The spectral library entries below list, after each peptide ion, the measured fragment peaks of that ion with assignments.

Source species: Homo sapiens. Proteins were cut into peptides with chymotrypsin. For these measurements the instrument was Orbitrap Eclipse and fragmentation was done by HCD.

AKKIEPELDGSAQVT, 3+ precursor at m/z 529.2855
129.1019; 999 | 684.3621; 799 b(13)²⁺ | 575.8087; 794 b(11)-H2O²⁺ | 628.8483; 737 | 620.3337; 685 b(12)²⁺ | 570.3622; 634 b(5) |
584.8146; 628 b(11)²⁺ | 120.0652; 536 y(1) | 166.0860; 495 | 611.3309; 487 b(12)-H2O²⁺ | 739.3910; 467 | 520.2797; 457 |
219.1338; 449 y(2) | 824.4705; 429 | 1239.6552; 407 b(12) | 852.4715; 392 | 227.1022; 355 internal-EP | 120.0805; 336 |
148.6664; 326 | 909.5264; 325 b(8) | 675.8471; 322 b(13)-NH3²⁺ | 1168.6045; 320 b(11) | 201.1229; 302 y(2)-H2O | 798.3708; 286 |
455.2142; 276 internal-PELD | 659.3703; 264 | 717.3498; 262 | 200.1394; 259 b(2) | 205.0811; 246 | 675.3548; 223 b(13)-H2O²⁺ |
572.3458; 219 | 796.4537; 213 b(7) | 199.1072; 210 internal-EP-CO | 738.3850; 209 | 514.2269; 208 | 597.3303; 205 |
614.3251; 205 | 340.1865; 205 internal-IEP | 1024.5591; 204 b(9) | 816.4177; 196 | 513.7256; 194 | 512.7897; 194 b(9)²⁺ |
829.4116; 189 | 519.7759; 181 | 1150.5936; 178 b(11)-H2O | 449.2592; 178 | 687.3329; 176 | 1367.6954; 176 b(13) |
148.0599; 173 | 136.0750; 171 | 512.2715; 170 | 181.5604; 166 | 454.7551; 161 | 541.2953; 153 b(10)²⁺ |
253.1177; 152 | 173.1281; 151 | 129.0652; 150 | 728.7702; 148 | 130.0497; 147 | 1081.5872; 146 b(10) |
397.7119; 146 | 606.3387; 143 | 797.4683; 143 | 200.1031; 142 internal-AQ
How sure: firm

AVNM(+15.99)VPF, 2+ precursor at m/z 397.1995
263.1390; 999 y(2) | 262.0856; 714 internal-NM(+15.99) | 120.0804; 655 immonium F | 285.1560; 595 b(3) | 136.0753; 581 | 432.1924; 518 b(4) |
143.1175; 412 a(2) | 316.1247; 271 | 361.1550; 220 internal-VNM(+15.99) | 166.0858; 216 y(1) | 631.2427; 131 | 389.1502; 128 |
181.0603; 126 | 297.1555; 118 | 209.0916; 114 | 171.1125; 109 b(2) | 531.2584; 108 b(5) | 252.1360; 107 |
484.1747; 106 | 220.1366; 105 | 466.1629; 102 | 422.6263; 90 | 503.2670; 89 a(5) | 226.1178; 87 |
486.2393; 87 | 379.0530; 83 | 340.6588; 83 | 339.2018; 73 | 129.1020; 73 | 183.1125; 72 |
295.2020; 70 | 219.1157; 67 | 613.2294; 67 | 495.1562; 65 | 344.1282; 63 | 588.2737; 63 |
340.1987; 62 | 219.5861; 60 | 245.0591; 60 | 438.1661; 60 | 170.0926; 59 | 439.2678; 58 |
333.1620; 58 | 379.2002; 57 | 351.2043; 56 | 122.0707; 56 | 155.1174; 55 | 422.2382; 54 |
279.1132; 53 | 355.1313; 53 | 185.1648; 50 | 467.2646; 49 b(5)-CH4SO | 198.0866; 49 | 217.1333; 48 |
173.1287; 46 | 132.1014; 45 | 283.1431; 45 | 216.5995; 44 | 450.2347; 44 | 181.5563; 44 |
585.2362; 43 | 333.1217; 43 | 269.1613; 42 | 371.1403; 39
How sure: firm